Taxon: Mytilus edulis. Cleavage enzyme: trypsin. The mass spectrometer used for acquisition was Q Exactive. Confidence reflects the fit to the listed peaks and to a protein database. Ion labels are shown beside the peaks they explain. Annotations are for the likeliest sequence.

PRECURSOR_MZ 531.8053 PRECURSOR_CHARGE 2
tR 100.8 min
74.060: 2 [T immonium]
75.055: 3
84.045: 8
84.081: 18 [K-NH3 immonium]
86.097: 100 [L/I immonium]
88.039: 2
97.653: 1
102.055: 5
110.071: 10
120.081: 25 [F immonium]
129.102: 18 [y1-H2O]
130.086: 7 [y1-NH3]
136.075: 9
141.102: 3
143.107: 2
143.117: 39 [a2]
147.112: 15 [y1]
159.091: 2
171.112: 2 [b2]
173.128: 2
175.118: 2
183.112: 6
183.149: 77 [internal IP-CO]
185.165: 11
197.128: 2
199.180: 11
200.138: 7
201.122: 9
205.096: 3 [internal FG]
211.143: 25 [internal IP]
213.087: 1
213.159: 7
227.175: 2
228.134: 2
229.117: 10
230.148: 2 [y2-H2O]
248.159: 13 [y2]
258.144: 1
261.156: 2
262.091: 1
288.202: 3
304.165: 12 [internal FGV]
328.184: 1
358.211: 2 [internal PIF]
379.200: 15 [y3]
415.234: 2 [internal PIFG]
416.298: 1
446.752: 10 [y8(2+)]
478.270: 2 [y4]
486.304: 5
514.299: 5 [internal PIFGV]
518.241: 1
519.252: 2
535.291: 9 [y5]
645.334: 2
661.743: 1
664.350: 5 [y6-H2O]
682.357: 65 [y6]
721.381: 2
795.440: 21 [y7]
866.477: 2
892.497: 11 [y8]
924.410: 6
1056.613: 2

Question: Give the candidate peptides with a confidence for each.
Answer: {"GIPIFGVMTK": "99%"}